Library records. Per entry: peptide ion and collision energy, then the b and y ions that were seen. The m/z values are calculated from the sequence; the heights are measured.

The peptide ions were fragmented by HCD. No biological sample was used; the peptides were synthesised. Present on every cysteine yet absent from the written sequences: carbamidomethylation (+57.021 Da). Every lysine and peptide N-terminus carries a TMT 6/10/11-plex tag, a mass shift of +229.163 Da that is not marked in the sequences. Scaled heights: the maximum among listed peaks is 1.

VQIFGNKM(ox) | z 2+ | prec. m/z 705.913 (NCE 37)
329.239:0.75 = b1
457.297:1.00 = b2
523.311:0.03 = y2
570.381:0.56 = b3
623.390:0.17 = b7^2+
637.354:0.02 = y3
694.376:0.08 = y4
717.450:0.37 = b4
774.471:0.15 = b5
841.444:0.10 = y5
888.514:0.23 = b6
954.528:0.06 = y6
1082.587:0.06 = y7

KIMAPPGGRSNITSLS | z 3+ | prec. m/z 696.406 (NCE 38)
106.050:0.02 = y1
219.134:0.08 = y2
294.218:0.28 = b1^2+
350.760:0.41 = b2^2+
416.280:1.00 = b3^2+
451.799:0.56 = b4^2+
500.325:0.09 = b5^2+
544.788:0.02 = y11^2+
577.362:0.03 = b7^2+
587.428:0.13 = b1
593.315:0.08 = y12^2+
605.873:0.04 = b8^2+
683.923:0.02 = b9^2+
700.512:0.09 = b2
784.461:0.05 = b11^2+
831.553:0.13 = b3
841.003:0.01 = b12^2+
877.474:0.01 = y8
891.527:0.03 = b13^2+
902.590:0.15 = b4
935.043:0.06 = b14^2+
991.517:0.04 = y10
1088.569:0.22 = y11
1185.622:0.28 = y12
1256.659:0.10 = y13
1387.700:0.03 = y14
1500.784:0.02 = y15

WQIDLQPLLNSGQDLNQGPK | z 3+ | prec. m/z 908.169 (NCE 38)
376.276:0.28 = y1
416.250:0.10 = b1
473.328:0.52 = y2
530.350:0.76 = y3
544.308:0.31 = b2
657.392:0.20 = b3
658.409:0.28 = y4
772.419:1.00 = b4
885.503:0.47 = b5
1000.562:0.09 = y7
1013.562:0.92 = b6
1110.615:0.03 = b7
1185.642:0.07 = y9
1223.699:0.09 = b8
1272.675:0.04 = y10
1336.783:0.03 = b9
1386.718:0.05 = y11